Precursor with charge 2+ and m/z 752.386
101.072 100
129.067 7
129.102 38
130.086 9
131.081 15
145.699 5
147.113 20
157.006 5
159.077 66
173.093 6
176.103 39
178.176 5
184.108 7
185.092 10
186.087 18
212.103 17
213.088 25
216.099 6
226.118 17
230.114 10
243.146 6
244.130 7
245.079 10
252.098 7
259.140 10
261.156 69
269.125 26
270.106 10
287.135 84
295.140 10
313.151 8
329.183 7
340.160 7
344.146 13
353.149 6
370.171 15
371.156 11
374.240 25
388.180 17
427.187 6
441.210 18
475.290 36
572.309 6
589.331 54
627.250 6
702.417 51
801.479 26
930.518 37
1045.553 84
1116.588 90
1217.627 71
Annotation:
y1 147.113
y2 261.156
y3 374.240
y4 475.290
y5 589.331
y6 702.417
y7 801.479
y8 930.518
y9 1045.553
y10 1116.588
y11 1217.627
b2 159.077
b3 287.135
b4 388.180
y1-H2O 129.102
y1-NH3 130.086
y2-H2O 243.146
y2-NH3 244.130
y5-NH3 572.309
b3-H2O 269.125
b3-NH3 270.106
b4-H2O 370.171
b4-NH3 371.156
b5-H2O 441.210
a2 131.081
a3 259.140
internal TA 173.093
internal GQ 186.087
internal QT-H2O 212.103
internal NT 216.099
internal QT 230.114
internal DE 245.079
internal LNT 329.183
internal DEV 344.146
imm. Q 101.072
Proposed peptide: TGQTADEVLNTLNK (prob. 99%)
Molecular formula: C62H106N18O25; Calculated mass: 1502.7577 Da; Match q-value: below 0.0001; Source protein: Acetate kinase (ackA, P37877); Protein positions: 255-268; Neutral mass: 1502.757 Da

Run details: The sample derives from Bacillus subtilis subsp. subtilis str. 168. Enzyme: trypsin. The instrument in this experiment was Q Exactive.